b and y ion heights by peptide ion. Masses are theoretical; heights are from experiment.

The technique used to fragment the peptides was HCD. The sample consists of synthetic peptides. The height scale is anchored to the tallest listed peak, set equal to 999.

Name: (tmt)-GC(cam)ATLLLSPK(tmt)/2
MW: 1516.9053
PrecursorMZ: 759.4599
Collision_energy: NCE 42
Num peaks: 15
287.19 180 b1
376.28 360 y1
447.22 300 b2
473.33 999 y2
518.26 290 b3
560.36 320 y3
619.31 719 b4
673.44 130 y4
732.39 689 b5
786.53 70 y5
845.48 460 b6
899.61 30 y6
958.56 130 b7
1000.66 10 y7
1045.59 60 b8

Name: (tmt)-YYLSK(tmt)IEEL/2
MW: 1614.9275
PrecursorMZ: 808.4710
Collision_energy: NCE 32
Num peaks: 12
393.23 509 b1
556.30 300 b2
557.34 430 b5++
613.88 470 b6++
669.38 240 b3
678.40 939 b7++
742.92 999 b8++
756.41 90 b4
860.53 90 y5
947.56 270 y6
1060.65 180 y7
1223.71 270 y8

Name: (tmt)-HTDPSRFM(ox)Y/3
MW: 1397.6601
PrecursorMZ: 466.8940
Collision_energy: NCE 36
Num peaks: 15
182.08 174 y1
184.12 555 b1++
234.64 159 b2++
292.16 650 b3++
329.12 48 y2
367.23 999 b1
408.69 63 y6++
462.25 111 b6++
468.28 111 b2
535.78 79 b7++
583.30 809 b3
680.36 48 b4
719.32 238 y5
816.37 539 y6
931.40 32 y7

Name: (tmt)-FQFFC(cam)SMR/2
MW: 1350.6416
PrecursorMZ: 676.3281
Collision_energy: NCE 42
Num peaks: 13
175.12 999 y1
306.16 150 y2
377.24 769 b1
393.19 170 y3
505.30 899 b2
553.22 120 y4
652.37 639 b3
700.29 120 y5
799.43 290 b4
847.36 130 y6
959.46 110 b5
975.42 130 y7
1046.50 50 b6